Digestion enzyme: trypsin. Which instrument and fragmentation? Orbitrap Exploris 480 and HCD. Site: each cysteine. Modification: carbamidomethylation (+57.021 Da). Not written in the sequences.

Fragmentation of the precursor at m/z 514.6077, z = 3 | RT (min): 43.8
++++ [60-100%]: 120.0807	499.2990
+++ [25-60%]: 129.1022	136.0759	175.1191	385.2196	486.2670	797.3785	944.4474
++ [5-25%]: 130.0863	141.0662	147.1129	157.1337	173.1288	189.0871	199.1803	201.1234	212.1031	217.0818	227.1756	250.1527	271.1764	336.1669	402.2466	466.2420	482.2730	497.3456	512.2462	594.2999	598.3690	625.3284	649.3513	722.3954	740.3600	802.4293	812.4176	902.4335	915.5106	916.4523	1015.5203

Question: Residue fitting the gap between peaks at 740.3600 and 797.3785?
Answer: Here the gap is 57.0185, a match for glycine (G) with its residue mass of 57.0215.

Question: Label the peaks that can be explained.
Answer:
imm F	120.0807
y1+	175.1191
internal PN	212.1031
y4++	250.1527
y2-NH3+	271.1764
y3-NH3+	385.2196
y3+	402.2466
y4-NH3+	482.2730
y4+	499.2990
b4+	512.2462
y5+	598.3690
b5+	625.3284
b6+	740.3600
b7+	797.3785
a8+	916.4523
b8+	944.4474

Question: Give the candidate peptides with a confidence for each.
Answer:
1) PREELDGFVPNIR, probability 0.99